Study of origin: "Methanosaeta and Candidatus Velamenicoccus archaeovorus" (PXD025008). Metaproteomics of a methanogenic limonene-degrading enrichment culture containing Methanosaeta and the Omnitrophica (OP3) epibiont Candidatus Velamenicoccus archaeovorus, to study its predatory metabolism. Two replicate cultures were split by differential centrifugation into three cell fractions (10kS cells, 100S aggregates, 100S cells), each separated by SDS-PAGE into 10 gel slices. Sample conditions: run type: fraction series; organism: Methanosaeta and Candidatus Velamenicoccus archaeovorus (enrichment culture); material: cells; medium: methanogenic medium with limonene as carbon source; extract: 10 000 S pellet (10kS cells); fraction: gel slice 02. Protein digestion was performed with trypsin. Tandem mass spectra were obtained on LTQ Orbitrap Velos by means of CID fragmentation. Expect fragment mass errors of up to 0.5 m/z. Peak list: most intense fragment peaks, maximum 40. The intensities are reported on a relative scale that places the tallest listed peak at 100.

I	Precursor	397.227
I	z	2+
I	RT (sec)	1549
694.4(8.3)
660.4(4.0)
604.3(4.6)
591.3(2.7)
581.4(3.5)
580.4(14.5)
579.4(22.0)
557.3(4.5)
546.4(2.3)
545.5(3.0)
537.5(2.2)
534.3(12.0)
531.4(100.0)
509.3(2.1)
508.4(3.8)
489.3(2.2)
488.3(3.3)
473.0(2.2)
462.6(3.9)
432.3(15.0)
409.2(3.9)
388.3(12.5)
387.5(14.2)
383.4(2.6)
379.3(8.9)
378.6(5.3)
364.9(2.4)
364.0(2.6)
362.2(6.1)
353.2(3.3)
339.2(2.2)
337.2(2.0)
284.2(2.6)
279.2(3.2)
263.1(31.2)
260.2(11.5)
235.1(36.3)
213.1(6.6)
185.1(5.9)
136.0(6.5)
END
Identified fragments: y2 +LK (260.2), y4 +GD (432.3), y5 +V (531.4), y6 +Y (694.4), b2 +VY (263.1), b3 +V (362.2), b5 +GD (534.3), a2 (235.1), imm(Y) (136.0)
ID: VYVGDLK
P(correct): 0.95
Runners-up: nothing close
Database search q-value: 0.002
Measured neutral mass: 792.439 Da
Residues whose order the peaks leave open: G4-D5, L6-K7